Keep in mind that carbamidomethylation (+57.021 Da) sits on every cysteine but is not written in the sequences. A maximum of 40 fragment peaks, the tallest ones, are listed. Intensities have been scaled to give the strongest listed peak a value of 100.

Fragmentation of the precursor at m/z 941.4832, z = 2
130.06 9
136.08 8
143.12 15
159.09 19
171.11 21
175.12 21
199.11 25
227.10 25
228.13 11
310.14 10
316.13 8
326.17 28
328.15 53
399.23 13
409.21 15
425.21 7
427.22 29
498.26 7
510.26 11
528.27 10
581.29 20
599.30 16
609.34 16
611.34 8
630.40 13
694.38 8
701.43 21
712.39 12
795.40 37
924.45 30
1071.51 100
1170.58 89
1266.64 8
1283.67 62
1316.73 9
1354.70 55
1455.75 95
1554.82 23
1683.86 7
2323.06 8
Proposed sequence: TPEVTALVFEGEALSYR
Estimated confidence: 99%
Modifications: none; Elemental formula: C85H132N20O28; Theoretical neutral mass: 1880.9520 Da; Intensity explained: 88%; Bonds covered: 12 of 16; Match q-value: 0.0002; Observed mass: 1880.952 Da; Order taken from the database: T1-P2, G11-E12, A13-L14, S15-Y16
Peak annotations: 175.12 -> y1 | 425.21 -> y3 | 609.34 -> y5 | 795.40 -> y7 | 924.45 -> y8 | 1071.51 -> y9 | 1170.58 -> y10 | 1283.67 -> y11 | 1354.70 -> y12 | 1455.75 -> y13 | 1554.82 -> y14 | 1683.86 -> y15 | 199.11 -> b2 | 328.15 -> b3 | 427.22 -> b4 | 528.27 -> b5 | 599.30 -> b6 | 712.39 -> b7 | 1266.64 -> y11-NH3 | 310.14 -> b3-H2O | 409.21 -> b4-H2O | 510.26 -> b5-H2O | 581.29 -> b6-H2O | 694.38 -> b7-H2O | 171.11 -> a2 | 399.23 -> a4 | 227.10 -> int PE | 326.17 -> int PEV | 498.26 -> int PEVTA | 611.34 -> int PEVTAL | 136.08 -> Imm-Y

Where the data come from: organism=Streptomyces rimosus subsp. rimosus. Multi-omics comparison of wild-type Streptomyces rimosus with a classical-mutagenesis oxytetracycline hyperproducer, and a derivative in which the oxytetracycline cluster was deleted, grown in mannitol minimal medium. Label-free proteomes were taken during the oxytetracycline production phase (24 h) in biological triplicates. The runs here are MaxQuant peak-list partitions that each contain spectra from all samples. The enzyme used for digestion was trypsin. Measured on Q Exactive HF. Charge deconvolution was applied to those fragments whose charge was readable.